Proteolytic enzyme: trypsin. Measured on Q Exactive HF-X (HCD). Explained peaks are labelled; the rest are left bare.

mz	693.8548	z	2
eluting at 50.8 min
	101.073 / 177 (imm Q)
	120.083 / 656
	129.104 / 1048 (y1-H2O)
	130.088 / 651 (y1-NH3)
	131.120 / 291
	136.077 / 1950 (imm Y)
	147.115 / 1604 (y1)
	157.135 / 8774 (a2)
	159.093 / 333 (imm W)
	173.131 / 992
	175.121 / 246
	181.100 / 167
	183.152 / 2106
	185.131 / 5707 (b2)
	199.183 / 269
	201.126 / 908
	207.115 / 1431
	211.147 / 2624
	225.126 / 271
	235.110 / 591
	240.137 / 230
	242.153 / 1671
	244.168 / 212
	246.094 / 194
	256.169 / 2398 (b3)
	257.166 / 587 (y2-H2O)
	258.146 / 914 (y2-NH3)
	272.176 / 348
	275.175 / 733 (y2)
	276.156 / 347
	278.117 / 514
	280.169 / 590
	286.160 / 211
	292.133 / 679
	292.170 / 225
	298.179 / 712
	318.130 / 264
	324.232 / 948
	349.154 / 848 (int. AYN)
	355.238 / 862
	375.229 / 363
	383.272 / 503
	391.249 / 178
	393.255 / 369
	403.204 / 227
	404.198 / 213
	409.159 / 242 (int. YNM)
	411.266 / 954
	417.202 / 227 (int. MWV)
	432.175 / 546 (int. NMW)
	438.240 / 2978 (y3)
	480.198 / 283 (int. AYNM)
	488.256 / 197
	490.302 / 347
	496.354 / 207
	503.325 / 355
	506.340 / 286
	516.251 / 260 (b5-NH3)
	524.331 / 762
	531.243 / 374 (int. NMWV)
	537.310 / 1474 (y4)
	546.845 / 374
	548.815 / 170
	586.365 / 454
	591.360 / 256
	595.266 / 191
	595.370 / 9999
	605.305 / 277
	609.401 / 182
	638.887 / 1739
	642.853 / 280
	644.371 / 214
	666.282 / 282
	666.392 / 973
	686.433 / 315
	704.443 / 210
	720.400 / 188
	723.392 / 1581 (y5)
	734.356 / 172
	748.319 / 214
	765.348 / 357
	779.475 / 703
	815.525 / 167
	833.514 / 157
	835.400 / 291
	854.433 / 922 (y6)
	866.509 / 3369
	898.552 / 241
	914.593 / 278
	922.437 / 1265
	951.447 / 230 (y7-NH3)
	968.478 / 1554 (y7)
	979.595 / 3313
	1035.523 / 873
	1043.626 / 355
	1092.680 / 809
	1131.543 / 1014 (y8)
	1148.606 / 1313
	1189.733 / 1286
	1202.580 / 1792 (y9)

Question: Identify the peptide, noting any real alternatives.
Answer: AIAYNMWVYQK
Match confidence: almost certain, 99%

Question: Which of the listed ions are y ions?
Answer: y1, y2, y3, y4, y5, y6, y7, y8 and y9.

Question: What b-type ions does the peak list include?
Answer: b2 and b3.